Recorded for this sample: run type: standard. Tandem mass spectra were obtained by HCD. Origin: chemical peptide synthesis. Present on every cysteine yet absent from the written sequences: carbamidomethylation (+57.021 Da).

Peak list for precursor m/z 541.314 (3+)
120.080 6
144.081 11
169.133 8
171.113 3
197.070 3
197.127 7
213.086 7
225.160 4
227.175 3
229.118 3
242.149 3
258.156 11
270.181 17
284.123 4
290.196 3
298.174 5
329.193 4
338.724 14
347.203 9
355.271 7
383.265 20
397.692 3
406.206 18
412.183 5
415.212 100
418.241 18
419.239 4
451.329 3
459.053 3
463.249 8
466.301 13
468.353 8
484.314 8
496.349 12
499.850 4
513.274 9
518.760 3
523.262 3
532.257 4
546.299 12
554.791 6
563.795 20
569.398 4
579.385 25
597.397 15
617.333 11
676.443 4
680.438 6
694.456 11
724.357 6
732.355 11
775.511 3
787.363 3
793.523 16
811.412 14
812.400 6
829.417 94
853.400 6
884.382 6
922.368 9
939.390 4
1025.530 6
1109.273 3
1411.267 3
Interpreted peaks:
y3: 347.203
y4: 418.241
y5: 546.299
y6: 617.333
y8: 829.417
y8^2: 415.212
y10: 1025.530
y10^2: 513.274
y11^2: 563.795
b2: 171.113
b3: 270.181
b4: 383.265
b5: 496.349
b6: 597.397
b7: 694.456
b8: 793.523
y2-H2O: 258.156
y3-H2O: 329.193
y8-H2O: 811.412
y8-H2O^2: 406.206
y11-H2O^2: 554.791
b6-H2O: 579.385
b7-H2O: 676.443
b8-H2O: 775.511
a4: 355.271
a5: 468.353
a6: 569.398
int. PV-CO: 169.133
int. PV: 197.127
int. PD: 213.086
int. LI: 227.175
int. PDA: 284.123
int. TPV: 298.174
int. PDAQ: 412.183
Matches:
- LGVLITPVPDAQAATR | 99%
Modifications: none; Explained intensity: 76%; Residues the ladder does not order: L1-G2, P9-D10, A14-R16